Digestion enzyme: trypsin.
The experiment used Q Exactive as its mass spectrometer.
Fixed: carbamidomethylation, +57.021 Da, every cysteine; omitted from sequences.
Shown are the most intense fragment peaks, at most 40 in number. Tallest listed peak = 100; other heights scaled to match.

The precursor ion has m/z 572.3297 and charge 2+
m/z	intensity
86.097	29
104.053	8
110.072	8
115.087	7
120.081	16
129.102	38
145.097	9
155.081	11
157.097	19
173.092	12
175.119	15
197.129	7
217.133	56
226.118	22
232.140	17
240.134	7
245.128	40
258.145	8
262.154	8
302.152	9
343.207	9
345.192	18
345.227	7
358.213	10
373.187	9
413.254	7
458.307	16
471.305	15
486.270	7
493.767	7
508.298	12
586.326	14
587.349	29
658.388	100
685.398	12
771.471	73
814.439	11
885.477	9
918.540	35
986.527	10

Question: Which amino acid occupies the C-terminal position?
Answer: R (arginine).

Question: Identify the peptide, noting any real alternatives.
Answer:
1) AGPFLAELLGR (confident)

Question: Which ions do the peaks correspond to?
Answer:
y1	175.119
y2	232.140
y3	345.227
y4	458.307
y5	587.349
y6	658.388
y7	771.471
y8	918.540
y9++	508.298
b3	226.118
b4	373.187
b5	486.270
a4	345.192
internal GP	155.081
internal PF-CO	217.133
internal PF	245.128
internal GPF	302.152
internal PFL	358.213
immonium L/I	86.097
immonium F	120.081